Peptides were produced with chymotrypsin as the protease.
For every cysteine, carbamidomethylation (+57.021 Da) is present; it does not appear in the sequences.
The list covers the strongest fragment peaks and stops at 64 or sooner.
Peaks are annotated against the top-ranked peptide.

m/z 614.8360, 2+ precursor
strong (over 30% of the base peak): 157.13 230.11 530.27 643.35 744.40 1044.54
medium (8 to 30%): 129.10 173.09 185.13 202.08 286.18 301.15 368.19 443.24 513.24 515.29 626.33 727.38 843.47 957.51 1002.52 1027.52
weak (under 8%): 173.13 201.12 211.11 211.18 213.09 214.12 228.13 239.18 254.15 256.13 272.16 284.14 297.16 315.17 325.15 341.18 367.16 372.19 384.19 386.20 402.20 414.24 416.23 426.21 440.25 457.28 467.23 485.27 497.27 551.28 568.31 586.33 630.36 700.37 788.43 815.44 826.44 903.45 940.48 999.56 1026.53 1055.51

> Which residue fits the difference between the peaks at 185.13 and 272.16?
Subtraction gives 87.03, which matches the residue mass of serine (S) (87.03).

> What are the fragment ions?
230.11 = y(2) | 443.24 = y(4) | 530.27 = y(5) | 643.35 = y(6) | 744.40 = y(7) | 957.51 = y(9) | 1044.54 = y(10) | 185.13 = b(2) | 272.16 = b(3) | 386.20 = b(4) | 485.27 = b(5) | 999.56 = b(10) | 213.09 = y(2)-NH3 | 426.21 = y(4)-NH3 | 513.24 = y(5)-NH3 | 626.33 = y(6)-NH3 | 727.38 = y(7)-NH3 | 940.48 = y(9)-NH3 | 1026.53 = y(10)-H2O | 1027.52 = y(10)-NH3 | 254.15 = b(3)-H2O | 368.19 = b(4)-H2O | 568.31 = b(6)-H2O | 157.13 = a(2) | 457.28 = a(5) | 173.13 = internal-IS-CO | 201.12 = internal-IS | 202.08 = internal-SN | 214.12 = internal-NV | 297.16 = internal-ISN-H2O | 301.15 = internal-SNV | 315.17 = internal-ISN | 402.20 = internal-SNVT | 414.24 = internal-ISGR

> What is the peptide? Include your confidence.
AISNVTISGRPN - firm, 99%

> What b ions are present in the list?
b2, b3, b4, b5 and b10.

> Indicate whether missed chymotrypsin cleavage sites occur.
Missed sites: 0.

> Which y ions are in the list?
y2, y4, y5, y6, y7, y9 and y10.